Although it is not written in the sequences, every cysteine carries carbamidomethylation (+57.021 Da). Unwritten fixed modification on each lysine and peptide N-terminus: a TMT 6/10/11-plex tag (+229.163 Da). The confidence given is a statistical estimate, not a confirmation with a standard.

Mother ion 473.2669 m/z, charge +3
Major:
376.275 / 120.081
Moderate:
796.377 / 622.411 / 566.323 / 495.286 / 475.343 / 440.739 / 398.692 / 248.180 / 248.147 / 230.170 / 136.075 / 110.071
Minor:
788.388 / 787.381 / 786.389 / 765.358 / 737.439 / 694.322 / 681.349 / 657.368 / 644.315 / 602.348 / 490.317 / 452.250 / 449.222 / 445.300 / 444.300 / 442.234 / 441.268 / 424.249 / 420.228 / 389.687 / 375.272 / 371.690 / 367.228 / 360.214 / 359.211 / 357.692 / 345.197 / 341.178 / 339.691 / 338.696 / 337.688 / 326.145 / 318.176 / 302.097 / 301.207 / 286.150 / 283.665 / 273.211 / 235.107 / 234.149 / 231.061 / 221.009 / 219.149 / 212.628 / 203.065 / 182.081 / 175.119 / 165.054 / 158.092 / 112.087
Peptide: HGAAN(+0.98)DFVK - near certain, 99%
Modifications: deamidation on N5; Molecular formula: C58[13C]8H102N14[15N]2O18; Monoisotopic mass: 1416.7767 Da; Error: +1.5 ppm; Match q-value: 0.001; Protein match: Protease (DQK91_14170, A0A6P1ZHW7); Observed mass: 1416.779 Da; Order not shown by the fragments: none
Peak assignments:
y1	376.275
y2	475.343
y3	622.411
y4	737.439
b1	367.228
b2	424.249
b2^2+	212.628
b3	495.286
b3^2+	248.147
b4	566.323
b4^2+	283.665
b5	681.349
b5^2+	341.178
b6	796.377
b6^2+	398.692
y4-H2O^2+	360.214
b6-H2O^2+	389.687
N(+0.98)D-CO internal	203.065
N(+0.98)D internal	231.061
AN(+0.98)D internal	302.097
immonium H	110.071
immonium F	120.081
whole tag	230.170

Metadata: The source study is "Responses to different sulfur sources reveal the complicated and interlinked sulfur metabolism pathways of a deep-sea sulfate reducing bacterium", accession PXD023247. Sample species: Oceanidesulfovibrio marinus. Recorded for this sample: run type: fraction series; strain: CS1; material: cells. Peptides were produced with trypsin as the protease. The spectra come from Q Exactive Plus, and fragmentation was by HCD.